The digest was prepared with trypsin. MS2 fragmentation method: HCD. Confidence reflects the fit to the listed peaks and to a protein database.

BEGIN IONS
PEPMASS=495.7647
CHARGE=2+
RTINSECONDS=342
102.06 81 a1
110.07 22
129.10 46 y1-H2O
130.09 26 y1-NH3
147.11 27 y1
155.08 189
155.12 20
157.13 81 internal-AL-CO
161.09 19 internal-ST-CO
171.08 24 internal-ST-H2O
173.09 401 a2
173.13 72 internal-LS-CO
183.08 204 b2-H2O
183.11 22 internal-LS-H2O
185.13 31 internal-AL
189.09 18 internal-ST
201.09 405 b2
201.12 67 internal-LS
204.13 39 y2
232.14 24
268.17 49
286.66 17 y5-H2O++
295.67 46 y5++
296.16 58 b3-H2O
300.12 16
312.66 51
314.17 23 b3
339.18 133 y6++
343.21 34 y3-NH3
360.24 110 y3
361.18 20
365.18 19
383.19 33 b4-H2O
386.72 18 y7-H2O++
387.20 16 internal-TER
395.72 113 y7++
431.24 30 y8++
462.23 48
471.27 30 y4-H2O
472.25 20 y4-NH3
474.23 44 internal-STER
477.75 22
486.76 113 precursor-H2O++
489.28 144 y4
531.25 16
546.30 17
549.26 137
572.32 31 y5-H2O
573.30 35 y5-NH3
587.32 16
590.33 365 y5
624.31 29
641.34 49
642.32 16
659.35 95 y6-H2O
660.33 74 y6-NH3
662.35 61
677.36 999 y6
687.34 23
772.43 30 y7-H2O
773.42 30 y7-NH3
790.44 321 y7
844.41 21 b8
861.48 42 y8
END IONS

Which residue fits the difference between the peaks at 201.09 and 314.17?
The gap comes to 113.08. The residue that fits is leucine or isoleucine (L/I), residue mass 113.08.

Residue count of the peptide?
Residues: 9.

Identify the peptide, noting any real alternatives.
EALSTERGK
Match confidence: 99%
Alternatives: none

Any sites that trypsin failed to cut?
1 skipped, after R7.

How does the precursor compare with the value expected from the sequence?
Taking 495.7644 as the calculated m/z, the error equals +0.7 ppm.

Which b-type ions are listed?
b2, b3 and b8.

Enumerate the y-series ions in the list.
y1, y2, y3, y4, y5, y6, y7 and y8.